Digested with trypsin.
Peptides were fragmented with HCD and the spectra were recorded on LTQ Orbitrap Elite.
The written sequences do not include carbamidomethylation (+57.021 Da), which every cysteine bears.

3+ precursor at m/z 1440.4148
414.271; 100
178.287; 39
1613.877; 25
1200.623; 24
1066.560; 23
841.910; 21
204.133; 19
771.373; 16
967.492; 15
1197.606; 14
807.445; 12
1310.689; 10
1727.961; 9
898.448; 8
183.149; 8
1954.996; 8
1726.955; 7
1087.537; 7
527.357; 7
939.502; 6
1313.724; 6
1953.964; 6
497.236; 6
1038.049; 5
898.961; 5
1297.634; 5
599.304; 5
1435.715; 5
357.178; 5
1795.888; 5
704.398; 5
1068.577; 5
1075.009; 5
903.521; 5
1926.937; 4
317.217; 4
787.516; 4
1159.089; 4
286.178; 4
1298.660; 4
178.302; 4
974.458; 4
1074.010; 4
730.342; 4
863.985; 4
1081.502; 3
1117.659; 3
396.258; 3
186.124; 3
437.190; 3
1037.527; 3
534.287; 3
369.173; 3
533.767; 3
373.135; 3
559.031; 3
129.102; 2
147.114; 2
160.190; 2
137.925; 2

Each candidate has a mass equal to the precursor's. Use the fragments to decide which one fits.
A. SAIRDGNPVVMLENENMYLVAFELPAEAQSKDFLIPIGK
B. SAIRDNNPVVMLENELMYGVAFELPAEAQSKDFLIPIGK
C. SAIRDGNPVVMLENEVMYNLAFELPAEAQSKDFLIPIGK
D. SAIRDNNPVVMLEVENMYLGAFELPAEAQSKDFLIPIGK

Pick B, SAIRDNNPVVMLENELMYGVAFELPAEAQSKDFLIPIGK.

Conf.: 99%
Assigned peaks: 414.27 y4+ | 1613.88 y15+ | 1066.56 b10+ | 841.91 b15++ | 204.13 y2+ | 771.37 b7+ | 967.49 b9+ | 1197.61 b11+ | 807.45 y15++ | 1310.69 b12+ | 1727.96 y16+ 13C | 898.45 b16++ | 1726.96 y16+ | 527.36 y5+ | 939.50 a9+ | 497.24 int(PAEAQ) | 599.30 b11++ | 357.18 int(LEN) | 1795.89 b16+ | 1926.94 b17+ | 317.22 y3+ | 787.52 y7+ | 1159.09 b21++ | 1074.01 b19++ | 863.99 y16++ | 1117.66 y10+ | 396.26 y4-H2O+ | 186.12 y2-H2O+ | 369.17 int(PAEA) | 373.14 int(ENE) | 129.10 y1-H2O+ | 147.11 y1+